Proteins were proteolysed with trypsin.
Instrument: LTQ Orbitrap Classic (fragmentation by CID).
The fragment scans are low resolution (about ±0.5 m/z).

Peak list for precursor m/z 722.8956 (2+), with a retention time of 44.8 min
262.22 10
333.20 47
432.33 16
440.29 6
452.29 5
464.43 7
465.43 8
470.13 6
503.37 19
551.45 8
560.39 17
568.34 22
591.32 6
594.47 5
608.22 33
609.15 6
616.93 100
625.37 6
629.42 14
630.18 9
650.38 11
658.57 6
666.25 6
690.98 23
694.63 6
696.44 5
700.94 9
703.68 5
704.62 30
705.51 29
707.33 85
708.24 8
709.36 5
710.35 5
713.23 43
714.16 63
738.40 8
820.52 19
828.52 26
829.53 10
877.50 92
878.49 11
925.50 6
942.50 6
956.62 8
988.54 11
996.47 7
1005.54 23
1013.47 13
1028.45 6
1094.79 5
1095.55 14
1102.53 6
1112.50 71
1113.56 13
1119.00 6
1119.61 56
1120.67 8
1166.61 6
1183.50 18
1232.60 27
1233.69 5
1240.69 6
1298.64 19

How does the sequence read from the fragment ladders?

The neutral mass calculated from the precursor m/z 722.8956 and charge 2+ is 1443.777 Da.

y ions, from the C-terminus, starting at water plus a proton (19.018):
y2 262.22: +243.20 = perhaps D + K/Q, or E + N, or G + W, or R + S (order unknown)
y3 333.20: +70.98 = A
y4 432.33: +99.13 = V
y5 503.37: +71.04 = A
y6 650.38: +147.01 = maybe F, or M(+15.99)
y7 707.33: +56.95 = G
y8 820.52: +113.19 = L/I
y9 877.50: +56.98 = G
y10 1005.54: +128.04 = K/Q
y11 1119.61: +114.07 = N
y12 1232.60: +112.99 = L/I
The gap from the last y ion to the whole peptide (MH+) is 212.18, which corresponds to perhaps D + P, or L/I + V (order unknown)

b ladder, starting at 1.007 for a proton, read from the N-terminus:
b? 440.29: +439.28 = a gap, not read here
b? 568.34: +128.05 = K/Q
b? 625.37: +57.03 = G
b? 738.40: +113.03 = L/I
b? 942.50: +204.10 = perhaps C + T, or F + G, or G + M(+15.99) (order unknown)
b? 1013.47: +70.97 = A
b? 1112.50: +99.03 = V
b? 1183.50: +71.00 = A
b? 1298.64: +115.14 = D
From the final b ion to the full peptide (MH+, water subtracted): 128.13 = K/Q

Putting the steps together: [212.18 Da]LN(K/Q)GLG[147.01 Da]AVAD(K/Q). This is not a full sequence. Any L could be I.

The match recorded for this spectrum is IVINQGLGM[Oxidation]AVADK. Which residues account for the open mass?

212.18: IV, 212.152 by calculation
147.01: M[Oxidation], 147.035 by calculation
Peptide mass: 1443.776 Da (calculated).

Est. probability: 0.99
Ions assigned: 262.22 y2, 333.20 y3, 432.33 y4, 440.29 b4, 503.37 y5, 551.45 b5-NH3 or y11-H2O++, 560.39 y11++, 568.34 b5, 608.22 b6-NH3 or y12-H2O++, 616.93 y12++, 625.37 b6, 650.38 y6, 707.33 y7, 708.24 y7 isotope, 714.16 prec-H2O++, 738.40 b7, 820.52 y8, 877.50 y9, 878.49 y9 isotope, 925.50 b9-NH3, 942.50 b9, 988.54 y10-NH3, 996.47 b10-NH3, 1005.54 y10, 1013.47 b10, 1094.79 b11-H2O, 1095.55 b11-NH3, 1102.53 y11-NH3, 1112.50 b11, 1113.56 b11 isotope, 1119.61 y11, 1120.67 y11 isotope, 1166.61 b12-NH3, 1183.50 b12, 1232.60 y12, 1233.69 y12 isotope, 1298.64 b13